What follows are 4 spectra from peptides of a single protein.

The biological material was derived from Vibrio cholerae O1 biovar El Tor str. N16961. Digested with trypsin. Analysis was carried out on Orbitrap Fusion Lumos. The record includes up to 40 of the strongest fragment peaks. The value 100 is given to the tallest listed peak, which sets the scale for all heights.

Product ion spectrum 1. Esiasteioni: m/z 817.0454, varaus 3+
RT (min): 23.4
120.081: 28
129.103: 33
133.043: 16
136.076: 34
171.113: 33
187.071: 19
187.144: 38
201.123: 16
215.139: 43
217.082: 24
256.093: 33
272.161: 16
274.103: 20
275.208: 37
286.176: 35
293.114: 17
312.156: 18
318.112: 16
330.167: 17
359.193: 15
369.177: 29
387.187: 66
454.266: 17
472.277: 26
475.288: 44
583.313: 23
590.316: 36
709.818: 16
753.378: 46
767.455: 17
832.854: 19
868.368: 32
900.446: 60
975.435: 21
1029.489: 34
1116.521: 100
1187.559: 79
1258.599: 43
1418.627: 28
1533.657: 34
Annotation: 275.208 is y2, 475.288 is y4, 590.316 is y5, 753.378 is y6, 900.446 is y7, 1029.489 is y8, 1116.521 is y9, 1187.559 is y10, 1258.599 is y11, 1418.627 is y12, 709.818 is y12 2+, 1533.657 is y13, 832.854 is y14 2+, 868.368 is y15 2+, 975.435 is y17 2+, 171.113 is b2, 272.161 is b3, 387.187 is b4, 129.103 is y1-H2O, 369.177 is b4-H2O, 583.313 is b6-H2O, 359.193 is a4, 187.071 is internal DA, 187.144 is internal IT-CO, 215.139 is internal IT, 217.082 is internal TD, 256.093 is internal GTD-H2O, 274.103 is internal GTD, 286.176 is internal TLA, 312.156 is internal TDI-H2O, 318.112 is internal AMD, 330.167 is internal TDI, 120.081 is immonium F, 133.043 is immonium C(cam), 136.076 is immonium Y
Proposed peptides:
#1 LGTDITLAMDC[Carbamidomethyl]AASEFYDAEKK	99%

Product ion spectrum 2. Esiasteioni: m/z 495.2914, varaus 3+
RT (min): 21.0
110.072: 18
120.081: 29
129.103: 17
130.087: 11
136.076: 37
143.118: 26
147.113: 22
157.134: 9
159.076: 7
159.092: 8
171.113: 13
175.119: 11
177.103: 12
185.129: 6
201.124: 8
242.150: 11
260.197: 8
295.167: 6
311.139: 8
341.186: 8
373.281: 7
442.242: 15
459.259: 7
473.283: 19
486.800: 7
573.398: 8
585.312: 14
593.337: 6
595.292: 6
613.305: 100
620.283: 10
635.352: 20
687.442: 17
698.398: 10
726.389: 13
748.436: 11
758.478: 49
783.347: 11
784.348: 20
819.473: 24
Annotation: 147.113 is y1, 260.197 is y2, 373.281 is y3, 573.398 is y5, 687.442 is y6, 758.478 is y7, 442.242 is b4, 613.305 is b6, 726.389 is b7, 129.103 is y1-H2O, 130.087 is y1-NH3, 595.292 is b6-H2O, 585.312 is a6, 698.398 is a7, 242.150 is internal GIA
Proposed peptides:
#1 RGIDNGIANSILIK	99%

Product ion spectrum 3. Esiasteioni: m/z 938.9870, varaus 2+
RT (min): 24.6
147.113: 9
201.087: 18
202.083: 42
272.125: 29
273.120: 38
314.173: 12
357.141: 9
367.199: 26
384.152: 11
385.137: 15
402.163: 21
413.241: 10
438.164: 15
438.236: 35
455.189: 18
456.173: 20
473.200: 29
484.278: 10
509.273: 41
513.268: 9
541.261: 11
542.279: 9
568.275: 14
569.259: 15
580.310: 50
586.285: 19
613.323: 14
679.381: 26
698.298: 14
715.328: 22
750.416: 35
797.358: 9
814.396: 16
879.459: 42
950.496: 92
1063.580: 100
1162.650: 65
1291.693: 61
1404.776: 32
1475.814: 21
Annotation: 147.113 is y1, 367.199 is y3, 438.236 is y4, 509.273 is y5, 580.310 is y6, 679.381 is y7, 750.416 is y8, 879.459 is y9, 950.496 is y10, 1063.580 is y11, 1162.650 is y12, 1291.693 is y13, 1404.776 is y14, 1475.814 is y15, 202.083 is b2, 273.120 is b3, 402.163 is b4, 473.200 is b5, 586.285 is b6, 715.328 is b7, 814.396 is b8, 384.152 is b4-H2O, 385.137 is b4-NH3, 455.189 is b5-H2O, 456.173 is b5-NH3, 568.275 is b6-H2O, 569.259 is b6-NH3, 698.298 is b7-NH3, 201.087 is internal AE, 272.125 is internal AEA, 314.173 is internal EAL, 413.241 is internal ALEV
Proposed peptides:
#1 SNAEALEVIAEAVAAAGYK	99%

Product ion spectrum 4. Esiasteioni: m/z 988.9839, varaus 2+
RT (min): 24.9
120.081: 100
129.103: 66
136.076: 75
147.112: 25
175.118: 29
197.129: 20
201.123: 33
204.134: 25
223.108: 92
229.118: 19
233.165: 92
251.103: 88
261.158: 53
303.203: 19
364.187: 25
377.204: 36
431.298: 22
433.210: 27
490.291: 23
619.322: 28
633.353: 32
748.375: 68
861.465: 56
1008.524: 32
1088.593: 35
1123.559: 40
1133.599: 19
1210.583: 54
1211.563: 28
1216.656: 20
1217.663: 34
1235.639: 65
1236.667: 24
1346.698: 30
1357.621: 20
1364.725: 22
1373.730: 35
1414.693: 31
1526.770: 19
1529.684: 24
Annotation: 147.112 is y1, 377.204 is y3, 490.291 is y4, 619.322 is y5, 748.375 is y6, 861.465 is y7, 1008.524 is y8, 1123.559 is y9, 1210.583 is y10, 1414.693 is y12, 261.158 is b2, 129.103 is y1-H2O, 1211.563 is b11-H2O, 233.165 is a2, 120.081 is immonium F
Proposed peptides:
#1 IFTSNGFSDFLEELTEK	90%
Likely co-fragmented peptide: SYISYQFNLLDSDKVGK, charge 2, m/z 989.00; its peaks: 204.134 is y2, 251.103 is b2, 303.203 is y3, 364.187 is b3, 431.298 is y4, 633.353 is y6, 1088.593 is y10

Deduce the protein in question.
Enolase (eno, Q9KPC5).

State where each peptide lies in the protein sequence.
SNAEALEVIAEAVAAAGYK (218-236), LGTDITLAMDCAASEFYDAEKK (237-258), IFTSNGFSDFLEELTEK (268-284), RGIDNGIANSILIK (330-343).

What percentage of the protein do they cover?
Covered: 72 of 433 residues = 17%.